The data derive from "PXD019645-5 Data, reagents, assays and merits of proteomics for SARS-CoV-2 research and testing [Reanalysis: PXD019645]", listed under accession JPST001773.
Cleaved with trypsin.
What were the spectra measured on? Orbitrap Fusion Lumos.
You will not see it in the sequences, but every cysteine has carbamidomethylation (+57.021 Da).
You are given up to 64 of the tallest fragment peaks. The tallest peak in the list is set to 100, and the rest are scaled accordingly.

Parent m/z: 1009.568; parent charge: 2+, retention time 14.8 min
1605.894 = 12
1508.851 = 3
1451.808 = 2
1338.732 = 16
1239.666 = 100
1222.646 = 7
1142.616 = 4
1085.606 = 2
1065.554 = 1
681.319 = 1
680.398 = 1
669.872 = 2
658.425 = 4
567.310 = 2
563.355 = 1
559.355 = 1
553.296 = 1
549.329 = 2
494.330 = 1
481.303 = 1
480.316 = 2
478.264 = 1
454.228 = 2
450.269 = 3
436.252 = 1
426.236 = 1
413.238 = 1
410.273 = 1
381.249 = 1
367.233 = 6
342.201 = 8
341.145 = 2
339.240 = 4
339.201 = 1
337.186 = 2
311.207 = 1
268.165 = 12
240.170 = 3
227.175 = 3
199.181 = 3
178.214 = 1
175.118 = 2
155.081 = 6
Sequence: LLDAPGIVPGPNSEVGTILR (confidence 99%)
Explained intensity: 86%
Precursor neutral mass: 2017.121 Da
Stretches of unproven order: P11-E14, G16-L19
Assignments:
| m/z | ion |
|---|---|
| 1239.666 | y12 |
| 1338.732 | y13 |
| 268.165 | internal PGI |
| 1605.894 | y16 |
| 342.201 | b3 |
| 1222.646 | y12-17 |
| 367.233 | internal PGIV |
| 155.081 | internal PG |
| 1142.616 | y11 |
| 658.425 | y6 |
| 1508.851 | y15 |
| 199.181 | a2 |
| 227.175 | b2 |
| 341.145 | internal DAPG |
| 567.310 | b6 |
| 1085.606 | y10 |
| 1451.808 | y14 |
| 669.872 | y13^2 |
| 175.118 | y1 |
| 559.355 | y5 |
| 413.238 | b4 |
| 339.201 | internal APGI |
| 680.398 | b7 |